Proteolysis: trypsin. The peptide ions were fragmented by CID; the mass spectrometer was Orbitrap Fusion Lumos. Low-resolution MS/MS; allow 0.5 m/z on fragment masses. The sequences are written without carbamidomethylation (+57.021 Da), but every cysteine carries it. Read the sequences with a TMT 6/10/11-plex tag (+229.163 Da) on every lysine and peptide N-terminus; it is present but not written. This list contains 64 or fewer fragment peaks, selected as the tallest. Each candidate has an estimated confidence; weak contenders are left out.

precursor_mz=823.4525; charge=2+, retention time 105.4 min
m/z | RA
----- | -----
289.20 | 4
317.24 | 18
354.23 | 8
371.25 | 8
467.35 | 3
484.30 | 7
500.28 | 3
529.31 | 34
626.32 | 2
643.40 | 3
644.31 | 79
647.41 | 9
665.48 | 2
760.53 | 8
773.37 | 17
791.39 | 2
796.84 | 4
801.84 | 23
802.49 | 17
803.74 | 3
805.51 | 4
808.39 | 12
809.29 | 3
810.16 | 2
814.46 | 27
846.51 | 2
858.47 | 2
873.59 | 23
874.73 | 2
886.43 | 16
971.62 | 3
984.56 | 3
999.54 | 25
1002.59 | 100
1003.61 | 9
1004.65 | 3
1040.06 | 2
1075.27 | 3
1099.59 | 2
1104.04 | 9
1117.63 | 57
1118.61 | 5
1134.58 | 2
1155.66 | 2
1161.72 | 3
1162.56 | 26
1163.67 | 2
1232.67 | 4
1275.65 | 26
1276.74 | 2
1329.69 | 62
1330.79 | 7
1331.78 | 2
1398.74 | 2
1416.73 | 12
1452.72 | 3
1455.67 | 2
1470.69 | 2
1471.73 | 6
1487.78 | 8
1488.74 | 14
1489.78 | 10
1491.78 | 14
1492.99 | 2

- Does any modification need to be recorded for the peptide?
  Nope.

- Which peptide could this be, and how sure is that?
  * SPDDELLYLPVR	99%

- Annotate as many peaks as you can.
  a1 289.20, b1 317.24, y3-NH3 354.23, y3 371.25, y4-NH3 467.35, y4 484.30, b3 529.31, b4-H2O 626.32, b4 644.31, y5 647.41, y11 2+ 665.48, y6 760.53, b5 773.37, p-H2O 2+ 814.46, a6 858.47, y7 873.59, y7 M+1 874.73, b6 886.43, a7 971.62, y8-H2O 984.56, b7 999.54, y8 1002.59, y8 M+1 1003.61, y9-H2O 1099.59, y9 1117.63, y9 M+1 1118.61, a8 1134.58, b8 1162.56, b8 M+1 1163.67, y10 1232.67, b9 1275.65, b9 M+1 1276.74, y11 1329.69, y11 M+1 1330.79, b11 1471.73

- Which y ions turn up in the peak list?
  y3, y4, y5, y6, y7, y8, y9, y10 and y11.